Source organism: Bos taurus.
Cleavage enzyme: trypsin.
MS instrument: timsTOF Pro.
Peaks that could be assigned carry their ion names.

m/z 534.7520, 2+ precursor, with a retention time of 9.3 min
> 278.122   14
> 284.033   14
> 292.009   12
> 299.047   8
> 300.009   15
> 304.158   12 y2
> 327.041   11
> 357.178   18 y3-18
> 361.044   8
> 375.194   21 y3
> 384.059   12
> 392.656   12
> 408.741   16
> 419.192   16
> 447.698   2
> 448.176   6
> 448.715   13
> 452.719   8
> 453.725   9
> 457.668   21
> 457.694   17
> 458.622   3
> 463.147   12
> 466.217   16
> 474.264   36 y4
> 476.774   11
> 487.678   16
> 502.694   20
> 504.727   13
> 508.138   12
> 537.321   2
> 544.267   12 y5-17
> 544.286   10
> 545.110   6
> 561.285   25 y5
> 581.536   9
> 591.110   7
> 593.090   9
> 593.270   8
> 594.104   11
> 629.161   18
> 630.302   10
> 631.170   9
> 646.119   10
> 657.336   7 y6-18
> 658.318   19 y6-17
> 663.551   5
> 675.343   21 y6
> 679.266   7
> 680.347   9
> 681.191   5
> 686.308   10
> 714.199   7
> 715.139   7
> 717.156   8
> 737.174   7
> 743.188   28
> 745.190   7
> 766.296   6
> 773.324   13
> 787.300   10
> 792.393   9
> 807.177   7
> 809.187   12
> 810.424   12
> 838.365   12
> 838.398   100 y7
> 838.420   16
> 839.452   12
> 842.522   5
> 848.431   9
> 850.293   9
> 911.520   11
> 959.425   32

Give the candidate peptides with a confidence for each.
1. TEYNSVAER	good

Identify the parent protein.
Structural maintenance of chromosomes protein (SMC4, E1BMZ9), residues 868 to 876.

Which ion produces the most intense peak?
m/z 838.398, ion y7, the last 7 residues (YNSVAER), charge 1+.

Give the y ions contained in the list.
y2, y3, y4, y5, y6 and y7.